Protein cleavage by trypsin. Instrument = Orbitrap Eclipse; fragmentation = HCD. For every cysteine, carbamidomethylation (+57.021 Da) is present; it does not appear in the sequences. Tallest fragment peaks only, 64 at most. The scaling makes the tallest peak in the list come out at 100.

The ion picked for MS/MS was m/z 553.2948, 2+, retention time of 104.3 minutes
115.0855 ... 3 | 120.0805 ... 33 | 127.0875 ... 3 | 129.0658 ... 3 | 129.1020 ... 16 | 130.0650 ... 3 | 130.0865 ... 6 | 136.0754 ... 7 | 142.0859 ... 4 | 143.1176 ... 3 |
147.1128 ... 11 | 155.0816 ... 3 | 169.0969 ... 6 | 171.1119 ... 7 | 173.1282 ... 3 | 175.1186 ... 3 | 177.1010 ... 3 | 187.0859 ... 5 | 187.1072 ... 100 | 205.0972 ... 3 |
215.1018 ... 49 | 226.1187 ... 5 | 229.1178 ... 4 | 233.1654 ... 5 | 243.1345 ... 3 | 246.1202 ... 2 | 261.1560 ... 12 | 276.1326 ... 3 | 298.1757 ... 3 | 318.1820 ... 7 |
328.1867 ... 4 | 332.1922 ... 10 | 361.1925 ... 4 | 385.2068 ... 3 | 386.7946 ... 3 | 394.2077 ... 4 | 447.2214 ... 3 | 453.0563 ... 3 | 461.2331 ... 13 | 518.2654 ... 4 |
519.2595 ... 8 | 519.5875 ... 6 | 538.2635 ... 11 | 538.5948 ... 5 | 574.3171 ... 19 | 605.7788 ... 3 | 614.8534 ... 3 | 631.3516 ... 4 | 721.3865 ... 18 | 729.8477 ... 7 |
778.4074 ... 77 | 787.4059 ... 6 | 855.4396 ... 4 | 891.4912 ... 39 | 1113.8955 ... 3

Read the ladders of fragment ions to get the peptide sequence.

In neutral form, the 2+ precursor at m/z 553.2948 has a mass of 1104.575 Da.

The y series is read from the C-terminus and starts from water plus a proton (19.018):
y1 147.1128: +128.0950 = K
y2 261.1560: +114.0432 = N
y3 332.1922: +71.0362 = A
y4 461.2331: +129.0409 = E
y5 574.3171: +113.0840 = L/I
y6 721.3865: +147.0694 = F
y7 778.4074: +57.0209 = G
y8 891.4912: +113.0838 = L/I
Mass difference, last y ion to MH+: 214.09 = maybe D + V; order not shown

From the N-terminus, the b series, with one proton (1.007) as its origin:
b2 215.1018: +214.0945 = maybe D + V; order not shown
b3 328.1867: +113.0849 = L/I
b4 385.2068: +57.0201 = G

Combined: [214.0945]LGFLEANK. These steps give only the mass of each gap. Leu and Ile weigh the same, so both are written L.

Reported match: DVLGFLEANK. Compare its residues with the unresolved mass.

DV accounts for the 214.0945 gap (calc. 214.095).
Peptide mass: 1104.582 Da (calculated).

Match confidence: 99%
Annotated peaks:
m/z 120.0805: imm F
m/z 129.1020: y1-H2O
m/z 130.0865: y1-NH3
m/z 143.1176: LG-CO internal
m/z 147.1128: y1
m/z 171.1119: LG internal
m/z 177.1010: GF-CO internal
m/z 187.1072: a2
m/z 205.0972: GF internal
m/z 215.1018: b2
m/z 243.1345: LE internal
m/z 261.1560: y2
m/z 318.1820: LGF internal
m/z 328.1867: b3
m/z 332.1922: y3
m/z 361.1925: y6²⁺
m/z 385.2068: b4
m/z 447.2214: GFLE internal
m/z 461.2331: y4
m/z 574.3171: y5
m/z 721.3865: y6
m/z 778.4074: y7
m/z 891.4912: y8